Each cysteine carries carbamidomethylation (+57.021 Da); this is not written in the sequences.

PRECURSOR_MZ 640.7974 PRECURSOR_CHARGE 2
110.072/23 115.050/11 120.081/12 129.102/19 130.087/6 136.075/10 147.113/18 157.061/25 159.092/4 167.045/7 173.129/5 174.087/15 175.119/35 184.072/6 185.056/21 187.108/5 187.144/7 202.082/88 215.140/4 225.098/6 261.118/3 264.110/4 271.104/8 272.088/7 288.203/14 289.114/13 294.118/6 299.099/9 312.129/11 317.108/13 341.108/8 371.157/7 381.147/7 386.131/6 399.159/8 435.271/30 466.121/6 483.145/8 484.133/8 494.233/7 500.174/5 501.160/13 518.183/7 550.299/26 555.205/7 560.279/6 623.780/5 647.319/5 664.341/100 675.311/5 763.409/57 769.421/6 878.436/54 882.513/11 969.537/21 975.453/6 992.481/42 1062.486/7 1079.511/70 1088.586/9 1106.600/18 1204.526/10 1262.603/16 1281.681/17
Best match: SNSNDVNDFLR
Posterior probability: 99%
Not ruled out: none
PTMs: none
Calculated mass: 1279.5793 Da
Error: +0.7 ppm
Explained intensity: 65%
Backbone bonds with an ion: 9 of 10
Protein match: Heat stress transcription factor A-8 (HSFA8, Q9S7U5)
Precursor neutral mass: 1279.580 Da
Residues the ladder does not order: S1-N2
Assignments:
110.072/23 [unknown] 115.050/11 [unknown] 120.081/12 [imm F] 129.102/19 [unknown] 130.087/6 [unknown] 136.075/10 [unknown] 147.113/18 [unknown] 157.061/25 [unknown] 159.092/4 [unknown] 167.045/7 [unknown] 173.129/5 [unknown] 174.087/15 [a2] 175.119/35 [y1] 184.072/6 [b2-H2O] 185.056/21 [b2-NH3] 187.108/5 [unknown] 187.144/7 [unknown] 202.082/88 [b2] 215.140/4 [unknown] 225.098/6 [unknown] 261.118/3 [a3] 264.110/4 [unknown] 271.104/8 [b3-H2O] 272.088/7 [b3-NH3] 288.203/14 [y2] 289.114/13 [b3] 294.118/6 [unknown] 299.099/9 [int(SND-H2O)] 312.129/11 [unknown] 317.108/13 [int(SND)] 341.108/8 [unknown] 371.157/7 [unknown] 381.147/7 [unknown] 386.131/6 [b4-NH3] 399.159/8 [unknown] 435.271/30 [y3] 466.121/6 [unknown] 483.145/8 [unknown] 484.133/8 [unknown] 494.233/7 [unknown] 500.174/5 [b5-H2O] 501.160/13 [b5-NH3] 518.183/7 [b5] 550.299/26 [y4] 555.205/7 [unknown] 560.279/6 [unknown] 623.780/5 [unknown] 647.319/5 [y5-NH3] 664.341/100 [y5] 675.311/5 [unknown] 763.409/57 [y6] 769.421/6 [unknown] 878.436/54 [y7] 882.513/11 [unknown] 969.537/21 [unknown] 975.453/6 [y8-NH3] 992.481/42 [y8] 1062.486/7 [y9-NH3] 1079.511/70 [y9] 1088.586/9 [unknown] 1106.600/18 [unknown] 1204.526/10 [unknown] 1262.603/16 [unknown] 1281.681/17 [unknown]

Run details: Origin (species): Arabidopsis thaliana. Conditions of this sample: strain: Col-0; material: root; treatment: biotin 150 µM, 1 h; extract: streptavidin pull-down of biotinylated proteins. Peptides were generated by digestion with trypsin. The measurements were made on Q Exactive HF. Note that fragments of known charge are reported as if singly charged.